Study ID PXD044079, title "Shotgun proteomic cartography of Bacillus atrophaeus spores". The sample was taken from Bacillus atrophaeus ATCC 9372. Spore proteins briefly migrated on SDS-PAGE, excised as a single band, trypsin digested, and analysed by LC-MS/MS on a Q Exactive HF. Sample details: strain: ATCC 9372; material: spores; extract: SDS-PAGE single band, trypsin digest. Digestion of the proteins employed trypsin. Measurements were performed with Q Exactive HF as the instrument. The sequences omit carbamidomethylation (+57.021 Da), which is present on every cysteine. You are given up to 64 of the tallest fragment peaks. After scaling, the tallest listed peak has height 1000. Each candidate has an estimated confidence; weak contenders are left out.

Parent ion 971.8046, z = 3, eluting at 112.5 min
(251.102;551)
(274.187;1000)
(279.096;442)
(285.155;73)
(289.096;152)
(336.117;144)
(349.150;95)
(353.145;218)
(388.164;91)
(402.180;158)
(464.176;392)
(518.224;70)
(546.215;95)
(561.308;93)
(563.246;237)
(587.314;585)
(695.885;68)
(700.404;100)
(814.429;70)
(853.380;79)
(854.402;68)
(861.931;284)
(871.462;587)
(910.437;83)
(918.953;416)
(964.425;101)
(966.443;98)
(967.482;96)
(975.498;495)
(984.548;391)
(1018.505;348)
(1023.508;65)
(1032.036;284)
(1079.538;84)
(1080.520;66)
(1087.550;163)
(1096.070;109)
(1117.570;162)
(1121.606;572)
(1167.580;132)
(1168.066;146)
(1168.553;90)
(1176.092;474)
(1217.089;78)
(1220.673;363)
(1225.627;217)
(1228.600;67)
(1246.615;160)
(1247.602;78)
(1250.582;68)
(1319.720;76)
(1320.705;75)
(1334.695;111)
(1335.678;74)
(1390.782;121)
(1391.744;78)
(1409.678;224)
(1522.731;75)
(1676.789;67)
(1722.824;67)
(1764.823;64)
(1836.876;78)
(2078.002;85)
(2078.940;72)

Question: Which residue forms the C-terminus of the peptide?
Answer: Arginine, i.e. R.

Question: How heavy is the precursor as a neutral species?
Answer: 2912.392 Da, where the mass equals 3 times (m/z − 1.00728).

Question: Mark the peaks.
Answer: y2 +VR 274.19 | y5 +PTD 587.31 | y6 +I 700.40 | y7 +N 814.43 | y8 +G 871.46 | y9 +L 984.55 | y10 +H 1121.61 | y10^2 561.31 | y11 +V 1220.67 | y13 +AV 1390.78 | y13^2 695.89 | y16^2 +GCD 861.93 | y17 +N 1836.88 | y17^2 918.95 | y18^2 +L 975.50 | y19^2 +L 1032.04 | y20^2 +Q 1096.07 | y21^2 +C 1176.09 | y22^2 +V 1225.63 | b2 +DY 279.10 | b3 +G 336.12 | b4 +Q 464.18 | b5 +V 563.25 | b8 +CQL 964.43 | y5-18^2 285.16 | y17-17^2 910.44 | y19-17^2 1023.51 | y20-17^2 1087.55 | y21-17^2 1167.58 | y22-17^2 1217.09 | b5-17 546.22 | a2 251.10 | CQ internal 289.10 | YGQ internal 349.15 | QVC internal 388.16 | CQL internal 402.18

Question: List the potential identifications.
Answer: DYGQVCQLLNGCDAVVHLGNIPTDVR
Chance of being right: 99%
Alternative assignments: none